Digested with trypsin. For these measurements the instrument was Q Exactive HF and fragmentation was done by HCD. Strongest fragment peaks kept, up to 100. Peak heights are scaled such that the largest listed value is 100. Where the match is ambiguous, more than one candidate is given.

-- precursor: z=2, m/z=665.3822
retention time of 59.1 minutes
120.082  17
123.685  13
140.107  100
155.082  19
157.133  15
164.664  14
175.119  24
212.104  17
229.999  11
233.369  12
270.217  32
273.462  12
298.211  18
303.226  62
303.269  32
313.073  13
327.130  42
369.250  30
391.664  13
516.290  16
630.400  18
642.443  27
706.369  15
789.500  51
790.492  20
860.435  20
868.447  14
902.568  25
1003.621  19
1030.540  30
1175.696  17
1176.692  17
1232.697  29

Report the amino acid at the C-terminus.
Arginine, R.

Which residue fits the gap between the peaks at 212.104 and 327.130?
Subtraction gives 115.026, which matches the residue mass of aspartate (D) (115.027).

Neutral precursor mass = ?
A neutral mass of 1328.750 Da follows from (m/z − 1.00728) × 2.

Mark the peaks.
immonium F (120.082); b2 (155.082); y1 (175.119); b3 (212.104); b4 (327.130); y6 (789.500); y11 (1232.697)

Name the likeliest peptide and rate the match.
PGGDTIFGK(+56.03)IIR (fairly confident)

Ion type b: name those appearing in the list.
b2, b3 and b4.

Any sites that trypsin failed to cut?
Missed sites: 0.

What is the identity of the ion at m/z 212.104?
The signal at m/z 212.104 is annotated b3: the first 3 residues (PGG), charge 1+.